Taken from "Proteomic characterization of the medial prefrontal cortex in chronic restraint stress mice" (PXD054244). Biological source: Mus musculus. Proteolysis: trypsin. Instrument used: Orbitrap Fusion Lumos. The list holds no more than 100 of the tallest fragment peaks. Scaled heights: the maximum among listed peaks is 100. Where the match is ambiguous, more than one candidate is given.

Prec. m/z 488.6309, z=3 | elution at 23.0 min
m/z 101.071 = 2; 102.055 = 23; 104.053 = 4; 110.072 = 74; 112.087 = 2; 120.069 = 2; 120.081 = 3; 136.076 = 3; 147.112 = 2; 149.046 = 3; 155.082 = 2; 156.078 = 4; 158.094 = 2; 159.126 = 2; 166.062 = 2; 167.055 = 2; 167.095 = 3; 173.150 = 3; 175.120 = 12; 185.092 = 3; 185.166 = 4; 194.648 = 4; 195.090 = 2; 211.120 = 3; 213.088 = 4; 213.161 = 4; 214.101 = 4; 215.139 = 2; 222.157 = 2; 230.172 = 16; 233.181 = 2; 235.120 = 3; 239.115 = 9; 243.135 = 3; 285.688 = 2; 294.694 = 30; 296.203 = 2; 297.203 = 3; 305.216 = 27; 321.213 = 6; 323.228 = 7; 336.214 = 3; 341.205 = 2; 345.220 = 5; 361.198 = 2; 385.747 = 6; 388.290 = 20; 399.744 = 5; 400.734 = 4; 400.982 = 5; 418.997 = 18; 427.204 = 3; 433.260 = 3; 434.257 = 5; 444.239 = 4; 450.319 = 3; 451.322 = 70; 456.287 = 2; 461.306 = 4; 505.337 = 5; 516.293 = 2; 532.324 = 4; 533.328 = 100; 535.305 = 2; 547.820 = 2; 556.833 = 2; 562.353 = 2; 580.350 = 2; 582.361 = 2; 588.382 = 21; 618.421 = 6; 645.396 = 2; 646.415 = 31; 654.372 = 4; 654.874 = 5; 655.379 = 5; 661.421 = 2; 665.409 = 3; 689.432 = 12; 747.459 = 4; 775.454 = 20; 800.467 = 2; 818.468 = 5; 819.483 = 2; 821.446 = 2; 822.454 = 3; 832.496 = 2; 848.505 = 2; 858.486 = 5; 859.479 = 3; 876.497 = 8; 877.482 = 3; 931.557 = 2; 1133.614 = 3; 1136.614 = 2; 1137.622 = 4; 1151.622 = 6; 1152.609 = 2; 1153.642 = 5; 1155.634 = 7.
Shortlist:
1. (+304.21)-EVRIFSPRR, 0.35
Interpreted peaks: 102.055 imm(E) | 112.087 imm(R-NH3) | 120.081 imm(F) | 158.094 y1-NH3 | 175.120 y1 | 305.216 whole tag | 336.214 b3-H2O(2+) | 345.220 b3(2+) | 434.257 b1 | 505.337 a2 | 533.328 b2 | 645.396 b8(2+) | 661.421 a3 | 689.432 b3 | 775.454 y6 | 931.557 y7